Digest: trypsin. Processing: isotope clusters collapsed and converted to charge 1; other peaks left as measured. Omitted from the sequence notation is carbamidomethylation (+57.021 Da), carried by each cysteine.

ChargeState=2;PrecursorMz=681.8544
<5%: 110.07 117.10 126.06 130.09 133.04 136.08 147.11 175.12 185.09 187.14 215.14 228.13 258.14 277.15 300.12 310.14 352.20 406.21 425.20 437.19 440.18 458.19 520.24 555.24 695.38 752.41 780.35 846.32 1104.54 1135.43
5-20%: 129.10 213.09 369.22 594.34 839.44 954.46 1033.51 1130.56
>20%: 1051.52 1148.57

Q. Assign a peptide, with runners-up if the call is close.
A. LTPPDSGTPQPPR
How sure: 0.99

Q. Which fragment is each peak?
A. 175.12 is y1 | 185.09 is internal-PD-28 | 187.14 is a2 | 213.09 is internal-PD | 215.14 is b2 | 300.12 is internal-PDS | 310.14 is internal-PPD | 352.20 is y3-17 | 369.22 is y3 | 458.19 is internal-PDSGT | 555.24 is internal-PPDSGT | 594.34 is y5 | 695.38 is y6 | 752.41 is y7 | 839.44 is y8 | 954.46 is y9 | 1033.51 is y10-18 | 1051.52 is y10 | 1130.56 is y11-18 | 1148.57 is y11

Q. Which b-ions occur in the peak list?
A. b2.

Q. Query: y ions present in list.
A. y1, y3, y5, y6, y7, y8, y9, y10 and y11.

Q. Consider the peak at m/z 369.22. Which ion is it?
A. Identity of m/z 369.22: y3 - the last 3 residues (PPR), charge 1+.